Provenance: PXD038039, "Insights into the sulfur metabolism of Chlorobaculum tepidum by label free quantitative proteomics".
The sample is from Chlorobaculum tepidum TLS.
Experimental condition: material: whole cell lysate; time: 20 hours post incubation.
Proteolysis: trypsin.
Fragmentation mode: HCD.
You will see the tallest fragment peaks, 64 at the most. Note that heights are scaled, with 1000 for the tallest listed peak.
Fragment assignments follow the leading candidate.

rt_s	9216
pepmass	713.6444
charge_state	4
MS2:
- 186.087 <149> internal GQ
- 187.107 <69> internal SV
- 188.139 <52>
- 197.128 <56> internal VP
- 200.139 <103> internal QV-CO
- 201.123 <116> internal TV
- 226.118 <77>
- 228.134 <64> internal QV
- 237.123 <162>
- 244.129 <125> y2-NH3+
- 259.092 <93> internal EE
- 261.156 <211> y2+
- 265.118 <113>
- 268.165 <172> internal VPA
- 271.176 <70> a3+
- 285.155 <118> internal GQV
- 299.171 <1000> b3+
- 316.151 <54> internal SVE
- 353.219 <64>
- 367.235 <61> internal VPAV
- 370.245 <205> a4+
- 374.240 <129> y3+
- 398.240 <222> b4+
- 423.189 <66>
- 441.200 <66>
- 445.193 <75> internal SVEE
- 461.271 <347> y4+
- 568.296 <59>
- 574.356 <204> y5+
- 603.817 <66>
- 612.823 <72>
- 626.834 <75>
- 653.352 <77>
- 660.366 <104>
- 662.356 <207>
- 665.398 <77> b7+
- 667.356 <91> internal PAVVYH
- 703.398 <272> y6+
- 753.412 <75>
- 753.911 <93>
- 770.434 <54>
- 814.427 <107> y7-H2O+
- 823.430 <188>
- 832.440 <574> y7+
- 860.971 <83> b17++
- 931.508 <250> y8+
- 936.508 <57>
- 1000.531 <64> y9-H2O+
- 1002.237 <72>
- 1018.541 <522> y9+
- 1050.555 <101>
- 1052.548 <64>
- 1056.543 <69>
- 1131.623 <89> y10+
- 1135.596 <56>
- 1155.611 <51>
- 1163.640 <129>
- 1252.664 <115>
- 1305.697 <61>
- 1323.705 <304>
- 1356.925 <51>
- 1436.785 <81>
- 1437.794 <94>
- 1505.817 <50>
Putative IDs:
- LGQVPAVVYHKGEATVAISVEEISLNK (0.90)
Modifications: none
Molecular formula: C128H211N33O40
Precursor error: -0.2 ppm
Share of listed intensity explained: 66%
Measured neutral mass: 2850.548 Da
Residues the ladder does not order: L1-Q3, P5-V7, V8-A17, N26-K27